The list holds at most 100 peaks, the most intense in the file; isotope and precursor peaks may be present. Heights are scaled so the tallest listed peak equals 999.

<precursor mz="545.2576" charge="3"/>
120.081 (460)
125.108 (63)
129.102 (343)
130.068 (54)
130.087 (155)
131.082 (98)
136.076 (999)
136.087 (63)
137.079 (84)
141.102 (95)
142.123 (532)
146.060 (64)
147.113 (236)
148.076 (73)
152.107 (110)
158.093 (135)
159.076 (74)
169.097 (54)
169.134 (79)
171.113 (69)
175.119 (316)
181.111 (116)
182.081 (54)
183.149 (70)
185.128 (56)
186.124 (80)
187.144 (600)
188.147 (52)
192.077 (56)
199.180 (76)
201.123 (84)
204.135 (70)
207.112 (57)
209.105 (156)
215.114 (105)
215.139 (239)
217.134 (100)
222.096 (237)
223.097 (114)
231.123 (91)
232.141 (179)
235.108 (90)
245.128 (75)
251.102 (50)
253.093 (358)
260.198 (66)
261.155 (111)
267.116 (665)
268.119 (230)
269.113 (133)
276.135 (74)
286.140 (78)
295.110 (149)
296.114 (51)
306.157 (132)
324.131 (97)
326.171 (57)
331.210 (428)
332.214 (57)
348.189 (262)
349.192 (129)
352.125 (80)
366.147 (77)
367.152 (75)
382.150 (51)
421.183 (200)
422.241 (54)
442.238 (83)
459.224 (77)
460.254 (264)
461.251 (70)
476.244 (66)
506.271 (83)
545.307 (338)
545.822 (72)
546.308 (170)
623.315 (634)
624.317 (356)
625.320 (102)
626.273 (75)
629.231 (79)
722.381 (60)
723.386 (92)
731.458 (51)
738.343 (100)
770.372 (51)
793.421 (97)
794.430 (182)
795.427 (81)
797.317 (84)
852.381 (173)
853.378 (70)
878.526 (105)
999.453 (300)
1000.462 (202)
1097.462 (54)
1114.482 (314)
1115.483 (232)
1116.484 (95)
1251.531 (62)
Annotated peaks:
175.119	y1 +R
232.141	y2 +G
331.210	y3 +V
460.254	y4 +E
623.315	y5 +Y
738.343	y6 +D
852.381	y7 +N
999.453	y8 +F
1114.482	y9 +D
1251.531	y10 +H
626.273	y10^2
215.139	b2 +IT
158.093	y1-17
215.114	y2-17
442.238	y4-18
1097.462	y9-17
187.144	a2
141.102	int. PA-28
169.097	int. PA
181.111	int. AH-28
209.105	int. AH
253.093	int. HD
286.140	int. EVG
306.157	int. PAH
324.131	int. AHD
421.183	int. PAHD
120.081	imm. F
136.076	imm. Y
137.079	imm. Y isotope
188.147	a2 isotope
332.214	y3 isotope
624.317	y5 isotope
625.320	y5 2nd isotope
853.378	y7 isotope
1000.462	y8 isotope
1115.483	y9 isotope
1116.484	y9 2nd isotope
Candidates:
- ITPAHDFNDYEVGR (99%)
Formula: C72H104N20O24
Calculated mass: 1632.7532 Da
Bonds covered: 11 of 13
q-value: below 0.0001
Protein match: Valine--tRNA ligase (valS, B4F2M9)
Protein's organism: Proteus mirabilis
Residues whose order the peaks leave open: I1-T2, P3-A4
Probably co-isolated: MYAVFQSGGK (2+), giving y1 147.113, y2 204.135, y3 261.155, b2 295.110, y4 348.189, b3 366.147, y5 476.244, y7 722.381, y8 793.421

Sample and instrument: Species listed for the study: Candida albicans and Proteus mirabilis HI4320. The sample: strain: HI4320; medium: KBM cell culture medium; treatment: none (unconditioned medium); time: 5 h. Proteins were subjected to digestion with trypsin. MS/MS acquired on Q Exactive HF.